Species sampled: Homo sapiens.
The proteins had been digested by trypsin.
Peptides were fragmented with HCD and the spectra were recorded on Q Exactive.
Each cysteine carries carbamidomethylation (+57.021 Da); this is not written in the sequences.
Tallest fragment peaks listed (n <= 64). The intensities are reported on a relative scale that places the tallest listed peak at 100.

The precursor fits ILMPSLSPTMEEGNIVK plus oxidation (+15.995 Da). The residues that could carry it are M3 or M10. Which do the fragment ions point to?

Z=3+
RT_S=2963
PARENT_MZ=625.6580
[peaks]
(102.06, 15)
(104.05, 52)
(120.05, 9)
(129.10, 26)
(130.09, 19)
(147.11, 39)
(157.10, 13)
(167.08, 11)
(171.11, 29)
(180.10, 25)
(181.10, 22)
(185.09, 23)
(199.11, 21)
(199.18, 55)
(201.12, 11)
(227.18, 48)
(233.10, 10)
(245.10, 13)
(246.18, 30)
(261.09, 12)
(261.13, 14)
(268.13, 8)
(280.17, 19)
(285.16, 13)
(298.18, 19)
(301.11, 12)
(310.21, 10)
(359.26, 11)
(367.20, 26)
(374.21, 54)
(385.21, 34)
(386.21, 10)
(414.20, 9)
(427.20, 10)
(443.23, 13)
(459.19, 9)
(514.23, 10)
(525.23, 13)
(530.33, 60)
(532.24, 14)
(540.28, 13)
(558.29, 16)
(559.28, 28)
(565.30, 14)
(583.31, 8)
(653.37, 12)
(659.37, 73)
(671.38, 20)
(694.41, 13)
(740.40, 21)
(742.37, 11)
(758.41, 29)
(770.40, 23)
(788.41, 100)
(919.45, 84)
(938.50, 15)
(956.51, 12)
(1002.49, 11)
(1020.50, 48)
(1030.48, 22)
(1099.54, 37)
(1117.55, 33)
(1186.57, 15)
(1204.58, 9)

ILM(ox)PSLSPTMEEGNIVK, with M3 as the site. Judged by b3 at 374.21, y8 at 919.45 and y9 at 1020.50, the fit is to M3 and not to M10.

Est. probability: 99%
Assignments: 788.41 y7 | 919.45 y8 | 659.37 y6 | 530.33 y5 | 199.18 a2 | 374.21 b3 | 104.05 imm. M | 227.18 b2 | 1020.50 y9 | 147.11 y1 | 1099.54 y10-H2O | 385.21 internal PSLS | 1117.55 y10 | 246.18 y2 | 171.11 internal PT-CO | 758.41 b7 | 559.28 y10++ | 129.10 y1-H2O | 185.09 internal PS | 770.40 y7-H2O | 181.10 internal PT-H2O | 740.40 b7-H2O | 199.11 internal PT | 671.38 b6 | 280.17 internal PSL-H2O | 298.18 internal PSL | 130.09 y1-NH3 | 558.29 b5 | 102.06 imm. E | 938.50 b9-H2O | 1186.57 y11-H2O | 261.13 internal LM(ox) | 694.41 b7-CH4SO | 157.10 internal PS-CO | 245.10 internal M(ox)P | 285.16 internal GNI | 540.28 b5-H2O | 956.51 b9 | 301.11 internal EGN | 653.37 b6-H2O | 261.09 internal ME | 359.26 y3 | 742.37 y14-H2O++ | 201.12 internal SL | 167.08 internal PS-H2O | 1002.49 y9-H2O | 310.21 b3-CH4SO | 233.10 internal TM | 1204.58 y11 | 459.19 internal PTME | 414.20 internal EGNI | 583.31 internal PSLSPT